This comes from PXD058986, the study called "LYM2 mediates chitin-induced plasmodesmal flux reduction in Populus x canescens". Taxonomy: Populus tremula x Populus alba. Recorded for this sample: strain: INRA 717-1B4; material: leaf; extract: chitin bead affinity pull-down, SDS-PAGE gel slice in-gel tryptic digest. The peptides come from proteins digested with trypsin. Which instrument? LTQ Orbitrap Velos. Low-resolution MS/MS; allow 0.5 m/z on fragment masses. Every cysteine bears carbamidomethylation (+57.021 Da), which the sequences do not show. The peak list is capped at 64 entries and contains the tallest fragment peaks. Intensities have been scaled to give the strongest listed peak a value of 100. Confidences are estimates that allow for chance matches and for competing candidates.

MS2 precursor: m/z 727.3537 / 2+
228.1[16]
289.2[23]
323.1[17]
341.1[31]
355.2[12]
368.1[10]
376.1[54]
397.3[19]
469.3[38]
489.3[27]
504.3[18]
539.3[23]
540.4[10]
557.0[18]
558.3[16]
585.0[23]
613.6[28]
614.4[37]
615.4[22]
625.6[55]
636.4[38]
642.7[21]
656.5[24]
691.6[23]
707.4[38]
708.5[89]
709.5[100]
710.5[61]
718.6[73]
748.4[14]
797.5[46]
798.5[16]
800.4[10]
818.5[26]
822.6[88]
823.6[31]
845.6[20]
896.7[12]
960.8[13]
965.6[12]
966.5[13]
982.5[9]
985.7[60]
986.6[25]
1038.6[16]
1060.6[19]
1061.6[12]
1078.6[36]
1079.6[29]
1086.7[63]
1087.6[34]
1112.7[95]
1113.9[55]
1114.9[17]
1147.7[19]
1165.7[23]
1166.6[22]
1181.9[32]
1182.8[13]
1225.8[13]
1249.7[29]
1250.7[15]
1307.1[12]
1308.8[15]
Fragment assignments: {"289.2": "y3", "376.1": "y4", "469.3": "b4", "489.3": "y5", "614.4": "b5-H2O", "625.6": "y11^2", "636.4": "y6", "707.4": "y7", "718.6": "prec-H2O^2", "800.4": "b7-H2O", "818.5": "b7", "822.6": "y8", "823.6": "y8 M+1", "965.6": "b8", "985.7": "y9", "986.6": "y9 M+1", "1060.6": "b9-H2O", "1061.6": "b9-H2O M+1", "1078.6": "b9", "1079.6": "b9 M+1", "1086.7": "y10", "1087.6": "y10 M+1", "1147.7": "b10-H2O", "1165.7": "b10", "1249.7": "y11", "1250.7": "y11 M+1"}
Best candidate: GFYTYDAFISAAK (prob. 99%)
Cleavages seen: 9 of 12; Stretches of unproven order: G1-F2, A11-K13